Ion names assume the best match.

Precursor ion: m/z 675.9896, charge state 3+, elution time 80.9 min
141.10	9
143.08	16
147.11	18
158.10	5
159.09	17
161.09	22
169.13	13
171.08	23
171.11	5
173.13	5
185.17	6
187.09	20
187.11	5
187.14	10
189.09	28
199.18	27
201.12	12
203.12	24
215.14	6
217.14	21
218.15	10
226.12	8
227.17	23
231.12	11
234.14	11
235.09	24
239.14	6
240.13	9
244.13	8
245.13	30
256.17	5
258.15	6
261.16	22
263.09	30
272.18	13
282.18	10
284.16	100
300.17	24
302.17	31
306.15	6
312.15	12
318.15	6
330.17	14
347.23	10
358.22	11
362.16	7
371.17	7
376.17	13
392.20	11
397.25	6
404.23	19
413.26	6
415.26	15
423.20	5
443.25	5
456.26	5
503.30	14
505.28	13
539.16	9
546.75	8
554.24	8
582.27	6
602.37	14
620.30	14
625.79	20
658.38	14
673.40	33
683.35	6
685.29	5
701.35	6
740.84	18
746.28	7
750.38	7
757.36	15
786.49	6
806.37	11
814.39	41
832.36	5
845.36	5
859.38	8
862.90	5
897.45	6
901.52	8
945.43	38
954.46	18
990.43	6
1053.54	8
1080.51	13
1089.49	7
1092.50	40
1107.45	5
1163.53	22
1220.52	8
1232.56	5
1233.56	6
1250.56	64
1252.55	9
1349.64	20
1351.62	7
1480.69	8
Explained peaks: {"147.11": "y_1 +K", "261.16": "y_2 +N", "392.20": "y_3 +M", "505.28": "y_4 +L", "620.30": "y_5 +D", "757.36": "y_6 +H", "814.39": "y_7 +G", "945.43": "y_8 +M", "1092.50": "y_9 +F", "546.75": "y_9 2+", "1163.53": "y_10 +A", "582.27": "y_10 2+", "1250.56": "y_11 +S", "625.79": "y_11 2+", "1349.64": "y_12 +V", "1480.69": "y_13 +M", "740.84": "y_13 2+", "806.37": "y_14 2+ +M", "862.90": "y_15 2+ +L", "189.09": "b_2 +ST", "302.17": "b_3 +L", "415.26": "b_4 +L", "244.13": "y_2-NH3", "1232.56": "y_11-H2O", "171.08": "b_2-H2O", "284.16": "b_3-H2O", "397.25": "b_4-H2O", "161.09": "a_2", "187.11": "VS internal", "187.14": "TL-CO internal", "199.18": "LL-CO internal", "203.12": "MV-CO internal", "215.14": "TL internal", "217.14": "LM-CO internal", "227.17": "LL internal", "231.12": "MV internal", "235.09": "MM-CO internal", "240.13": "VSA-H2O internal", "245.13": "LM internal", "258.15": "VSA internal", "263.09": "MM internal", "306.15": "SAF internal", "318.15": "MVS internal", "358.22": "LLM internal", "362.16": "MMV internal", "376.17": "LMM internal", "423.20": "GHDL internal", "1233.56": "y_11-H2O isotope"}
Likeliest peptide: STLLMMVSAFMGHDLMNK
Match probability: 99%
Other contenders: nothing close
Theoretical neutral mass: 2024.9556 Da; Error: -4.2 ppm; Share of listed intensity explained: 64%; Measured neutral mass: 2024.947 Da

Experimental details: Species sampled: Maribacter sp. MAR_2009_72. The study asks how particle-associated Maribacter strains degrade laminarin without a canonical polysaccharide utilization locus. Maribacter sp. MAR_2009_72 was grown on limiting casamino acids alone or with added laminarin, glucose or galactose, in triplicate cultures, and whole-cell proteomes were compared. Recorded for this sample: strain: MAR_2009_72 (DSM 29384); material: cells; medium: HaHa_100V with 0.3 g/L casamino acids; treatment: galactose; dose: 2 g/L; time: harvest at OD600 0.25. The sample was digested using trypsin. For these measurements the instrument was Q Exactive HF and fragmentation was done by HCD.